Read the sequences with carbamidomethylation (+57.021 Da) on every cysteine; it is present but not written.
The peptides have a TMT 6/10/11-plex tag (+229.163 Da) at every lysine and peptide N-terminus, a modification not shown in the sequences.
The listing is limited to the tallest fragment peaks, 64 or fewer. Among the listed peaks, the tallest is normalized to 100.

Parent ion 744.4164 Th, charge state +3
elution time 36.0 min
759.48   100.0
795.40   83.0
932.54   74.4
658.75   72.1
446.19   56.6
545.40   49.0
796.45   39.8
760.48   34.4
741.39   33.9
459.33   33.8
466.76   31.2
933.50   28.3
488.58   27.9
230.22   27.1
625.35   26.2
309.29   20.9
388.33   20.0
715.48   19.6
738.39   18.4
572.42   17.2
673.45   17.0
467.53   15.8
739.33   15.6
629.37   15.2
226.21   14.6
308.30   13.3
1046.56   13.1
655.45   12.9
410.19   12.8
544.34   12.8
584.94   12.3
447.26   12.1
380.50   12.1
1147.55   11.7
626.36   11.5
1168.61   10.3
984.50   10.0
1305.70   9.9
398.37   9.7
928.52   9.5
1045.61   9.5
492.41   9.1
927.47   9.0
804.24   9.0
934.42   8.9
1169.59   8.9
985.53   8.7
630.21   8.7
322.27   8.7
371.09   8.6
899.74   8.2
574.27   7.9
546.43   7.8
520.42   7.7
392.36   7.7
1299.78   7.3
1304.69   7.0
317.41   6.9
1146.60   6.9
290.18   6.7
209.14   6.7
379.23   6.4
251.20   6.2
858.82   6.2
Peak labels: y3^2 +LER (209.14), y5 +HA (625.35), y6 +L (738.39), y7 +G (795.40), y7^2 (398.37), y8 +H (932.54), y8^2 (466.76), y9 +I (1045.61), y10 +T (1146.60), y10^2 (574.27), y12 +GT (1304.69), y13^3 +A (459.33), b2 +TD (446.19), b3 +V (545.40), b5 +LT (759.48), b5^2 (380.50), b7 +PA (927.47), b8 +G (984.50), b11 +TTI (1299.78), b14^2 +HGL (804.24), b5-18 (741.39), b10-18 (1168.61), b10-18^2 (584.94), b2 13C (447.26), b3 13C (546.43), y5 13C (626.36), b5 13C (760.48), y7 13C (796.45), y8 13C (933.50), b10-18 13C (1169.59)
Call: TDVLTPAGTTIHGLHALER - 99%
PTMs: only the fixed ones | Monoisotopic mass: 2230.2273 Da | Precursor mass error: +0.0 ppm | Share of listed intensity explained: 61% | Backbone bonds with an ion: 13 of 18 | Protein: Pyrroline-5-carboxylate reductase 3 (Pycr3, Q9DCC4) | Residues: 232-250 | Taxon: Mus musculus | Precursor neutral mass: 2230.227 Da

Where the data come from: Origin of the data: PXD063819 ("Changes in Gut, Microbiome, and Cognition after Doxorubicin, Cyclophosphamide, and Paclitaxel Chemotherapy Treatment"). The biological material was derived from Mus musculus. The proteins were cleaved with trypsin. Spectra were acquired on Orbitrap Eclipse. Fragment m/z values are accurate only to about 0.5.